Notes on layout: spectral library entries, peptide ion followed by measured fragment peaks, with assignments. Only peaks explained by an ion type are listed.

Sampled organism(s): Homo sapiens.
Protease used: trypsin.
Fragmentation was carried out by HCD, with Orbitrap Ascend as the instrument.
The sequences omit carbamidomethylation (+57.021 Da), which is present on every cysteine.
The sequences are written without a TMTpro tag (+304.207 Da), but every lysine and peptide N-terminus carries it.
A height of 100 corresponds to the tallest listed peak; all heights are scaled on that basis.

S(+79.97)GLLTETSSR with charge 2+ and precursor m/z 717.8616
158.092|1% = y1-NH3; 175.119|3% = y1; 450.230|4% = y4; 544.342|1% = b3-H3PO4; 657.425|2% = b4-H3PO4
668.873|100% = p-H3PO4 2+; 680.319|2% = y6; 708.856|3% = p-H2O 2+; 793.404|2% = y7; 887.513|2% = b6-H3PO4
963.509|6% = y9; 1086.545|1% = b7
Probability correct: 99%

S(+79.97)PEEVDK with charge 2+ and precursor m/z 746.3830
305.214|5% = tag ion; 451.320|14% = y1; 472.213|1% = b1; 566.347|8% = y2; 600.331|2% = b3-H3PO4
665.415|6% = y3; 697.394|100% = p-H3PO4 2+; 729.373|4% = b4-H3PO4; 737.378|2% = p-H2O 2+; 776.448|1% = y4-H2O
794.457|6% = y4; 827.349|2% = b4; 828.441|4% = b5-H3PO4; 923.501|2% = y5; 943.468|9% = b6-H3PO4
1002.541|2% = y6-H2O; 1020.552|27% = y6; 1041.445|2% = b6
Probability correct: 99%

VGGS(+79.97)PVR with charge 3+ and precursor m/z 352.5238
158.092|7% = y1-NH3; 169.133|10% = internal PV-CO; 175.119|50% = y1; 186.123|22% = y3 2+; 197.128|4% = internal PV
220.634|9% = y4-H3PO4 2+; 249.145|31% = y5-H3PO4 2+; 257.161|5% = y2-NH3; 274.187|40% = y2; 305.214|100% = tag ion
354.213|8% = y3-NH3; 371.240|44% = y3; 376.288|26% = a1; 404.283|31% = b1; 440.261|4% = y4-H3PO4
461.304|15% = b2; 497.282|23% = y5-H3PO4; 518.327|3% = b3; 554.304|77% = y6-H3PO4
Probability correct: 99%

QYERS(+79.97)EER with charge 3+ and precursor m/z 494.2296
136.076|11% = immonium Y; 158.093|3% = y1-NH3; 175.119|21% = y1; 286.151|1% = y2-H2O; 304.162|20% = y2
305.214|2% = tag ion; 329.667|4% = y5-H3PO4 2+; 378.656|1% = y5 2+; 415.194|1% = y3-H2O; 433.205|4% = y3
433.274|10% = b1; 441.244|3% = b4 2+; 461.571|100% = p-H3PO4 3+; 475.755|4% = b5-H3PO4 2+; 488.227|5% = p-H2O 3+
502.226|6% = y4-H3PO4; 540.276|11% = b6-H3PO4 2+; 596.338|4% = b2; 604.800|6% = b7-H3PO4 2+; 653.787|3% = b7 2+
725.380|4% = b3
Probability correct: 99%

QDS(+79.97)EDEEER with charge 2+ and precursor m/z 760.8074
158.092|1% = y1-NH3; 175.119|10% = y1; 304.161|11% = y2; 415.193|1% = y3-H2O; 433.203|5% = y3
433.272|3% = b1; 544.235|2% = y4-H2O; 548.300|6% = b2; 562.246|12% = y4; 617.322|3% = b3-H3PO4
677.273|4% = y5; 711.818|100% = p-H3PO4 2+; 746.362|3% = b4-H3PO4; 751.801|2% = p-H2O 2+; 806.314|4% = y6
861.389|7% = b5-H3PO4; 875.335|9% = y7-H3PO4; 959.364|2% = b5; 990.361|3% = y8-H3PO4; 990.434|3% = b6-H3PO4
1088.406|1% = b6; 1119.476|5% = b7-H3PO4; 1248.508|4% = b8-H3PO4
Probability correct: 99%

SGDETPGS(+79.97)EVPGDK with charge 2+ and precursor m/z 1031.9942
305.213|6% = tag ion; 392.245|5% = b1; 449.268|2% = b2; 451.319|20% = y1; 546.283|3% = b3-H2O
564.295|17% = b3; 566.344|3% = y2; 623.367|3% = y3; 665.342|3% = a4; 675.327|2% = b4-H2O
693.337|14% = b4; 702.411|4% = y4-H2O; 720.420|76% = y4; 750.353|4% = y11 2+; 766.388|5% = a5
776.374|8% = b5-H2O; 794.384|32% = b5; 819.489|8% = y5; 948.456|2% = b7; 948.534|2% = y6
983.006|100% = p-H3PO4 2+; 1017.474|4% = b8-H3PO4; 1017.558|4% = y7-H3PO4; 1022.990|4% = p-H2O 2+; 1074.575|2% = y8-H3PO4
1146.522|15% = b9-H3PO4; 1171.626|19% = y9-H3PO4; 1245.591|25% = b10-H3PO4; 1269.603|4% = y9; 1272.676|3% = y10-H3PO4
1343.565|5% = b10; 1401.715|3% = y11-H3PO4; 1514.694|9% = b13-H3PO4
Probability correct: 99%